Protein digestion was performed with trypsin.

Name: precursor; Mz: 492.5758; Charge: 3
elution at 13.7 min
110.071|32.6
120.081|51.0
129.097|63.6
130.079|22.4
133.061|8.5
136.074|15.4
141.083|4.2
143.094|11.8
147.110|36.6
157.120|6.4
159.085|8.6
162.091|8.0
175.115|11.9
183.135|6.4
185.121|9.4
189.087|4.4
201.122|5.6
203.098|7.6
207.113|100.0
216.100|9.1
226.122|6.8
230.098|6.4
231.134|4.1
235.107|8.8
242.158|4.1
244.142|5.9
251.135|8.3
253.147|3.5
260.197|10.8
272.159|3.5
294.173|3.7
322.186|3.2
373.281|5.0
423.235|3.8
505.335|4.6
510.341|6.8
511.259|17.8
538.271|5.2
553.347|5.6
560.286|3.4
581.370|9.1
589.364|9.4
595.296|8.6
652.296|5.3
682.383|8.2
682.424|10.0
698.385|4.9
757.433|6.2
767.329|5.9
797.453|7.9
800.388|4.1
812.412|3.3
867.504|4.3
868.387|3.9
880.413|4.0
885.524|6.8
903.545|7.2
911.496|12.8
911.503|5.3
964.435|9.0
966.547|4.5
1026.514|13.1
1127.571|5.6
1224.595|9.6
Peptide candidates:
1. SFNTDNDTAHLIK	0.99
Mods: none
Monoisotopic mass: 1474.7052 Da
Termini: one end was not made by the enzyme
Residues the ladder does not order: S1-F2, T8-A9, I12-K13
Fragment ions: immonium H (110.071), immonium F (120.081), a2 (207.113), b2 (235.107), y2 (260.197), internal AHL (322.186), y3 (373.281), internal TAHL (423.235), y4 (510.341), y6 (682.424), y7 (797.453), y8 (911.496), y9 (1026.514), y10 (1127.571), y11-NH3 (1224.595)